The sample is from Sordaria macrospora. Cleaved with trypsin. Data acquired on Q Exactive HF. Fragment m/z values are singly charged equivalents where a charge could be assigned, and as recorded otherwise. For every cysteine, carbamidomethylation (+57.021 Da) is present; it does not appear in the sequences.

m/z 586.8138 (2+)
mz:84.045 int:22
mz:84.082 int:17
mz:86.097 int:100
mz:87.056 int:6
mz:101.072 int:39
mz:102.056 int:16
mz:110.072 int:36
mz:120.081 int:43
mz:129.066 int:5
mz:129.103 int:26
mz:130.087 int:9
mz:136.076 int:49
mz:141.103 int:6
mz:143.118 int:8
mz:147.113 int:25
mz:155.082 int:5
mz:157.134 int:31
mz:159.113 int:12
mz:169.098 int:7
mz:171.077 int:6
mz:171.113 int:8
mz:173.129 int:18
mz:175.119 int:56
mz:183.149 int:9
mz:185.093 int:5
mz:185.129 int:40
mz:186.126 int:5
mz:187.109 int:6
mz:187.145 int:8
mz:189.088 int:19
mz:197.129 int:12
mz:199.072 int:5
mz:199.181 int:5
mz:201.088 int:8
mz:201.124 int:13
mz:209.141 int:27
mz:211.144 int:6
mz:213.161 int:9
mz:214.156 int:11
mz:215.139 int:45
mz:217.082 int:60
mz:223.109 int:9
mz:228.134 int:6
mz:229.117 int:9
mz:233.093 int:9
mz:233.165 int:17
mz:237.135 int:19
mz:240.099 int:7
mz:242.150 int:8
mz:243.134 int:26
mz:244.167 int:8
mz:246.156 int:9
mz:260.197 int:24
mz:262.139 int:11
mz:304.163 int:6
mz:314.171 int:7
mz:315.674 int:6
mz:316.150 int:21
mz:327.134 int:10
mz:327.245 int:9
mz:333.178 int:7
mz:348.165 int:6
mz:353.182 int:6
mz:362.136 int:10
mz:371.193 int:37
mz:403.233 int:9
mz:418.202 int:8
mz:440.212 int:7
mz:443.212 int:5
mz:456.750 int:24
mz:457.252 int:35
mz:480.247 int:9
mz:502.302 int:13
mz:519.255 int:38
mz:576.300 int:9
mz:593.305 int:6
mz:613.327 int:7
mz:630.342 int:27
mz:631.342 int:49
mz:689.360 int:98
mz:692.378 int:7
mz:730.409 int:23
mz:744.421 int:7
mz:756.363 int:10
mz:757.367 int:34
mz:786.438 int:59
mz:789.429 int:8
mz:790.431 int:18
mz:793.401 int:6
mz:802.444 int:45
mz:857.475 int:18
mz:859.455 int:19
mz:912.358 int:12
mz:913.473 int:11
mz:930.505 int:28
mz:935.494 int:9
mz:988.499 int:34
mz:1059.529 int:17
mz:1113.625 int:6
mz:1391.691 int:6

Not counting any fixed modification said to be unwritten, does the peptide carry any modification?
No, there is none to report.

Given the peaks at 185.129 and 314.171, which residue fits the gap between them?
Peak-to-peak difference 129.042; matches glutamate (E), residue mass 129.043.

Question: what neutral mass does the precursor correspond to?
1171.613 Da, i.e. (m/z − 1.00728) × 2.

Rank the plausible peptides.
LAEEVEVVER
Confidence: 0.99

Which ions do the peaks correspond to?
{"84.045": "imm(E-H2O)", "86.097": "imm(L/I)", "102.056": "imm(E)", "157.134": "a2", "175.119": "y1", "185.129": "b2", "304.163": "y2", "314.171": "b3", "403.233": "y3", "443.212": "b4", "502.302": "y4", "613.327": "y5-H2O", "631.342": "y5", "730.409": "y6", "859.455": "y7", "988.499": "y8", "1059.529": "y9"}

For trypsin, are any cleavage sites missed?
Missed sites: 0.

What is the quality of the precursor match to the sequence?
Compared with the calculated m/z (586.8115), the error amounts to +3.9 ppm.